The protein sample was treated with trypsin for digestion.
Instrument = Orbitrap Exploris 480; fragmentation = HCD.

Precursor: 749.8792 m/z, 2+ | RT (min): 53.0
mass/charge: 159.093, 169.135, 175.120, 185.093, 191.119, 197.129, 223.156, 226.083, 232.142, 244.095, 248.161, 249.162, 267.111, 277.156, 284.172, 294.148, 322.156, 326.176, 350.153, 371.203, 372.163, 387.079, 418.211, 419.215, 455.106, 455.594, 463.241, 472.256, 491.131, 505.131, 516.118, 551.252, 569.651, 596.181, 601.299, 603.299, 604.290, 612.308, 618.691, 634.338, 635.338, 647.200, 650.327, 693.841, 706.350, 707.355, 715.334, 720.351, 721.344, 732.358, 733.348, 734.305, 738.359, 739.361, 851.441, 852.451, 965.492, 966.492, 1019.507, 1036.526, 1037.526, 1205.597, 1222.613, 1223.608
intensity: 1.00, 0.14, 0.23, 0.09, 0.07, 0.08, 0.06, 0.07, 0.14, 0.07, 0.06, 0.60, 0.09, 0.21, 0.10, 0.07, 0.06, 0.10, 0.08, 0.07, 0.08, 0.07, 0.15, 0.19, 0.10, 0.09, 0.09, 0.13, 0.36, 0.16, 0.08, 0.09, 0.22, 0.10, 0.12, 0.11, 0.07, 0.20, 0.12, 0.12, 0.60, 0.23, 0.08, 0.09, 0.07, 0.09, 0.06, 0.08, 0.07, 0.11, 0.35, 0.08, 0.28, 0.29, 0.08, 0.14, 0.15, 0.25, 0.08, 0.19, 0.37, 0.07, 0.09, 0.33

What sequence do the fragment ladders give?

Neutral mass 1497.744 Da (precursor m/z 749.8792, 2+).

y series from the C-terminal end, starting value H2O + H+ (19.018):
y2 284.172: +265.154 = a gap consistent with H + K
y3 371.203: +87.031 = S
y4 472.256: +101.053 = T
y5 601.299: +129.043 = E
y6 738.359: +137.060 = H
y7 851.441: +113.082 = L/I
y8 965.492: +114.051 = N
y9 1036.526: +71.034 = A
y10 1222.613: +186.087 = W
Last y -> MH+ (whole peptide): 276.14 = a gap consistent with L/I + Y

Beginning at a proton (1.007), read the b ions from the N-terminus:
b2 277.156: +276.149 = a gap consistent with L/I + Y
b3 463.241: +186.085 = W

That gives <276.149>WANLHETS<265.154>; these steps do not settle the rest. Read L as L or I.

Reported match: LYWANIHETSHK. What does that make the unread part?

276.149 = LY (calculated 276.147)
265.154 = HK (calculated 265.154)
Its calculated mass is 1497.736 Da, and the precursor gives 1497.744.

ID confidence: very high
Explained peaks:
m/z 159.093: imm(W)
m/z 249.162: a2
m/z 277.156: b2
m/z 284.172: y2
m/z 371.203: y3
m/z 463.241: b3
m/z 472.256: y4
m/z 601.299: y5
m/z 603.299: y10-NH3++
m/z 720.351: y6-H2O
m/z 721.344: y6-NH3
m/z 738.359: y6
m/z 851.441: y7
m/z 965.492: y8
m/z 1019.507: y9-NH3
m/z 1036.526: y9
m/z 1205.597: y10-NH3
m/z 1222.613: y10